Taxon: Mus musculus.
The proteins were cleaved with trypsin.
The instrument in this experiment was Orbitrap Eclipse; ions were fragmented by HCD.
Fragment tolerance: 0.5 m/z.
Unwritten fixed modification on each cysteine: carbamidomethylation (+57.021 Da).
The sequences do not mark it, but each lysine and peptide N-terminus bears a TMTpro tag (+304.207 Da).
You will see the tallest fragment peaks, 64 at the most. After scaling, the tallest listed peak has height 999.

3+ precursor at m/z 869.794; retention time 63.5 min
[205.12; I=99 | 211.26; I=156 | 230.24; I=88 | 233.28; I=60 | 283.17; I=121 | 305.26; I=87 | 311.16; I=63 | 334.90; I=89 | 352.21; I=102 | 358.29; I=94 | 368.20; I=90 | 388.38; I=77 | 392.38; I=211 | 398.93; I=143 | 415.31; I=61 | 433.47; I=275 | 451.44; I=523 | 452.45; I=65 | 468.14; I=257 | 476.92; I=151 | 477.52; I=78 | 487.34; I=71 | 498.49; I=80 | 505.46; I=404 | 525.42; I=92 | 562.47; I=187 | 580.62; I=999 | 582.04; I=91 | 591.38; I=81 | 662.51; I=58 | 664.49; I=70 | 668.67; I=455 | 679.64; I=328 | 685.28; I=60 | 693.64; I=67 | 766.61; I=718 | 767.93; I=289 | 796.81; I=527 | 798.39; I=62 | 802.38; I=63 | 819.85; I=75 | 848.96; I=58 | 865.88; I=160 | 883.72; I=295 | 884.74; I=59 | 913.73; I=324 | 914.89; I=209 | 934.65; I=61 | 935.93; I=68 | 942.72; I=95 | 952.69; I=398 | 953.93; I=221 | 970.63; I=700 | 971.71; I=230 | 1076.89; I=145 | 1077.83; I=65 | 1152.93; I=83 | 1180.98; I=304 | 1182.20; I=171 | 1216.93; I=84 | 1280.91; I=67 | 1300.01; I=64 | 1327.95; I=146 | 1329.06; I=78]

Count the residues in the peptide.
17 residues in total.

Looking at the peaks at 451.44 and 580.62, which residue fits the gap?
For a gap of 129.18, the match is glutamate (E), with residue mass 129.04.

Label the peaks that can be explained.
451.44 (y1+ +K) | 580.62 (y2+ +E) | 679.64 (y3+ +V) | 766.61 (y4+ +S) | 913.73 (y5+ +F) | 1076.89 (y6+ +Y) | 1280.91 (y8+ +GM[Oxidation]) | 819.85 (y11++ +PLF) | 392.38 (b1+ +S) | 505.46 (b2+ +I) | 668.67 (b3+ +Y) | 334.90 (b3++) | 796.81 (b4+ +Q) | 398.93 (b4++) | 883.72 (b5+ +S) | 1180.98 (b8+ +SPL) | 1327.95 (b9+ +F) | 664.49 (b9++) | 433.47 (y1-H2O+) | 562.47 (y2-H2O+) | 662.51 (y3-NH3+) | 952.69 (b6-H2O+) | 582.04 (b8-H2O++) | 477.52 (a2+) | 942.72 (a6+) | 970.63 (b6+ or y14++) | 452.45 (y1+ M+1) | 884.74 (b5+ M+1) | 914.89 (y5+ M+1) | 1077.83 (y6+ M+1) | 1329.06 (b9+ M+1)

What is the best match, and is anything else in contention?
1. SIYQSSPLFGM[Oxidation]YFSVEK [very high, 99%]

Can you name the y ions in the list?
y1, y2, y3, y4, y5, y6, y8 and y11.

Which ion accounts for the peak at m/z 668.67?
Peak at m/z 668.67, assigned b3+: the first 3 residues (SIY), charge 1+.

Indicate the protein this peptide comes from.
Mitochondrial amidoxime reducing component 2 (Mtarc2, Q922Q1), residues 307 to 323.

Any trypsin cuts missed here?
Zero.